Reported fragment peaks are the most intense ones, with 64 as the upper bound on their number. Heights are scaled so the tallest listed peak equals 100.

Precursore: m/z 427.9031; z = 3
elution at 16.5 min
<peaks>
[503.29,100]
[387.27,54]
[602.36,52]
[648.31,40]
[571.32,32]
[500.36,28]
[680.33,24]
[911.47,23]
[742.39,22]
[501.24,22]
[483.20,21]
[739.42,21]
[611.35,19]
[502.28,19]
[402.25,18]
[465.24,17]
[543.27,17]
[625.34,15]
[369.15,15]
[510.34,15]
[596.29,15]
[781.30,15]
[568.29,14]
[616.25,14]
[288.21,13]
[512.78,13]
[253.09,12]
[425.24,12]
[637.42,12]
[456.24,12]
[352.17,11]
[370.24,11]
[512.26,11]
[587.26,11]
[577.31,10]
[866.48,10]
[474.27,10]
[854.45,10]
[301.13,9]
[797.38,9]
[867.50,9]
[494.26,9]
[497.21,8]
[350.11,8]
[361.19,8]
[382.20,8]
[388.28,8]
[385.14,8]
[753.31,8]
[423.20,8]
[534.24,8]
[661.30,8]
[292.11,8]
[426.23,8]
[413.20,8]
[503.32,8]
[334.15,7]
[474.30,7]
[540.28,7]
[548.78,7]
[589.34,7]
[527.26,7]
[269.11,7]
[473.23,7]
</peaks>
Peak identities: 288.21 -> y2; 402.25 -> y3; 423.20 -> internal LGDH; 456.24 -> y8 2+; 503.29 -> y4; 512.78 -> y9 2+; 543.27 -> b5; 568.29 -> y10-H2O 2+; 577.31 -> y10 2+; 602.36 -> y5; 680.33 -> b6; 739.42 -> y6; 854.45 -> y7; 911.47 -> y8
First choice: KELGDHVTNLR, 0.99
Modified residues: none; Molecular formula: C54H92N18O18; Precursor error: +2.9 ppm; Cleavages seen: 9 of 10; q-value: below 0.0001; Protein: Ferritin heavy chain (FTH1, P02794); Residues: 147-157; Taxon: Homo sapiens; Observed mass: 1280.687 Da; Specificity: one end was not made by the enzyme; Order not shown by the fragments: L10-R11

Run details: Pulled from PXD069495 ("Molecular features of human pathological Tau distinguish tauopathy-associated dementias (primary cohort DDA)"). The sample analysed here came from Homo sapiens. The sample: material: cerebral cortex; clinical group: chronic traumatic encephalopathy; extract: sarkosyl-insoluble fraction. The digest was prepared with trypsin. The instrument used was timsTOF Pro.